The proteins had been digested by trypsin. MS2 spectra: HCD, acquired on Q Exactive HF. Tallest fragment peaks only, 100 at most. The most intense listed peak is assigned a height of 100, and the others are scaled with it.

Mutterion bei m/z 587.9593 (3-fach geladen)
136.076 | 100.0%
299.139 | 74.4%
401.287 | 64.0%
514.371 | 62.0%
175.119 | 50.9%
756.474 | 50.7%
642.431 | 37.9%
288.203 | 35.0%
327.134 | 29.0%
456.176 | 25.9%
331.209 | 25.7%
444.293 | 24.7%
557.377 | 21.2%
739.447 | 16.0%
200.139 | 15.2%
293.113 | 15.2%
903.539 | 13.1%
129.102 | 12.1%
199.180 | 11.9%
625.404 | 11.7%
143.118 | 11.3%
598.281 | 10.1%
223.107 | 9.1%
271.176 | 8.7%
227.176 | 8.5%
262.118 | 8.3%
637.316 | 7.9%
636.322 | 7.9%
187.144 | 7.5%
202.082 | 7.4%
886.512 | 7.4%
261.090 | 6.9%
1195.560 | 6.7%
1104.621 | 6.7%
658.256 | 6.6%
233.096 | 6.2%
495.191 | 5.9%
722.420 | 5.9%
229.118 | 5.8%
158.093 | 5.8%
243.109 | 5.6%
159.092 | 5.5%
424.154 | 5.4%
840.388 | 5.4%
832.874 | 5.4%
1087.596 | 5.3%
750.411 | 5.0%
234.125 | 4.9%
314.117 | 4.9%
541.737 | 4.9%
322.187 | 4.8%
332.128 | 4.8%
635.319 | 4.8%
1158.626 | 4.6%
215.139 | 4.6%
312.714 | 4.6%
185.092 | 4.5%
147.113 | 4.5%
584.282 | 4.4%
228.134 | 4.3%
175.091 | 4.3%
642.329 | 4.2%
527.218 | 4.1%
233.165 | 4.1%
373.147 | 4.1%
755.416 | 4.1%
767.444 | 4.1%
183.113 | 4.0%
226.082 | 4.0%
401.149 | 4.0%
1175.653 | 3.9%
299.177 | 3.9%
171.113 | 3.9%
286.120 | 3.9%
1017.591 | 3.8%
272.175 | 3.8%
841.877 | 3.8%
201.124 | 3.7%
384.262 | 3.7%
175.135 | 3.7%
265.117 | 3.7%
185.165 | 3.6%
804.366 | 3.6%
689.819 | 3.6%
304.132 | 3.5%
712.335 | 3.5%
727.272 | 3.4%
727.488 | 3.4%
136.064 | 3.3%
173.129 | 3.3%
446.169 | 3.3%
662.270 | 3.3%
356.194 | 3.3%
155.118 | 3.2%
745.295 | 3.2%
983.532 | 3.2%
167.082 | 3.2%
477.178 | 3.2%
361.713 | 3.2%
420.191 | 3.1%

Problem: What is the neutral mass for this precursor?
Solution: In daltons, 1760.856, from (m/z − 1.00728) × 3.

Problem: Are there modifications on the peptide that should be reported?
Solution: No modifications to list.

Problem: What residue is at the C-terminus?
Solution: Arginine [R].

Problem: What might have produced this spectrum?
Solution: YYEMASNFNQLLLR
Probability correct: 99%

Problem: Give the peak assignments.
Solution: 136.08: Imm-Y; 158.09: y1-NH3; 175.12: y1; 199.18: int. LL-CO; 202.08: int. SN; 227.18: int. LL; 233.10: int. EM-CO; 234.13: int. NF-CO; 243.11: int. NQ; 261.09: int. EM; 262.12: int. NF; 265.12: int. YE-CO; 271.18: y2-NH3; 288.20: y2; 293.11: int. YE; 299.14: a2; 314.12: int. EMA-H2O; 327.13: b2; 332.13: int. EMA; 356.19: int. NQL; 384.26: y3-NH3; 401.29: y3; 420.19: int. ASNF; 424.15: int. YEM; 456.18: b3; 495.19: int. YEMA; 514.37: y4; 625.40: y5-NH3; 642.43: y5; 658.26: b5; 727.27: b6-H2O; 739.45: y6-NH3; 745.30: b6; 756.47: y6; 886.51: y7-NH3; 903.54: y7; 1017.59: y8; 1087.60: y9-NH3; 1104.62: y9; 1158.63: y10-NH3; 1175.65: y10
Further peaks fit a co-eluting peptide: SYPHHTPDFLIDDSGLLLGVR (4+, m/z 588.81): 331.21: y3; 444.29: y4; 557.38: y5; 1195.56: b10